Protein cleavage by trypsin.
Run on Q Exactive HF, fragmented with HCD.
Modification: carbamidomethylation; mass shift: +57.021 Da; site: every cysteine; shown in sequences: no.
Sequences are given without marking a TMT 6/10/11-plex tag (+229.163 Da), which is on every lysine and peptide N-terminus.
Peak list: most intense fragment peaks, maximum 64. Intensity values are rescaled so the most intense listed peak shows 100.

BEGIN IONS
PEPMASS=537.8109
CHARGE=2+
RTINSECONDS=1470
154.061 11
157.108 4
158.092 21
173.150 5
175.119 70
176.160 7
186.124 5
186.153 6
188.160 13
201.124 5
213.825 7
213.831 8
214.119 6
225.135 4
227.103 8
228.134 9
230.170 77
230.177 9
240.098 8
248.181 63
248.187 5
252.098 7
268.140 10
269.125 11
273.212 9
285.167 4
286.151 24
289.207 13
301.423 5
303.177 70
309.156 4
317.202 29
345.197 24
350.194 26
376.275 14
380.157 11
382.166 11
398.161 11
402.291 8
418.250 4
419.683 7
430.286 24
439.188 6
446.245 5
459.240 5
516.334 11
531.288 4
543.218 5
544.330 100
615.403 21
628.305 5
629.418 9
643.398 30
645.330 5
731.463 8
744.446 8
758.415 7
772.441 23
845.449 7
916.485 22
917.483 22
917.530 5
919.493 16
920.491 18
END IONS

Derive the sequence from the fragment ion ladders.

Precursor record: m/z 537.8109 | charge 2+ | neutral mass 1073.607 Da.

y ladder (C-terminus first), start = water + proton (19.018):
y1 175.119: +156.101 = R
y2 303.177: +128.058 = Q
y4 531.288: +228.111 = a gap, perhaps D + L/I, or E + V, or M + P
y5 645.330: +114.042 = N
y6 758.415: +113.085 = L/I
Gap from the last y ion to MH+: 316.20 = S with the terminal +229.16

Take a proton (1.007) as the start and read the b series from the N-terminus:
b1 317.202: +316.195 = S with the terminal +229.16
b2 430.286: +113.084 = L/I
b3 544.330: +114.044 = N
b4 643.398: +99.068 = V
b5 772.441: +129.043 = E
Final b -> MH+ less water: 284.16 = a gap, perhaps Q + R

The spectrum is assigned to SLNVEQR, calculated mass 1073.603 Da. The mass differences alone cannot distinguish L from I.

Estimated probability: 99%
What each peak is: 175.119 = y1 | 303.177 = y2 | 531.288 = y4 | 645.330 = y5 | 758.415 = y6 | 317.202 = b1 | 430.286 = b2 | 544.330 = b3 | 643.398 = b4 | 772.441 = b5 | 157.108 = y1-H2O | 158.092 = y1-NH3 | 285.167 = y2-H2O | 286.151 = y2-NH3 | 628.305 = y5-NH3 | 289.207 = a1 | 402.291 = a2 | 516.334 = a3 | 615.403 = a4 | 744.446 = a5 | 186.124 = NV-CO internal | 214.119 = NV internal | 228.134 = LN internal | 230.170 = intact tag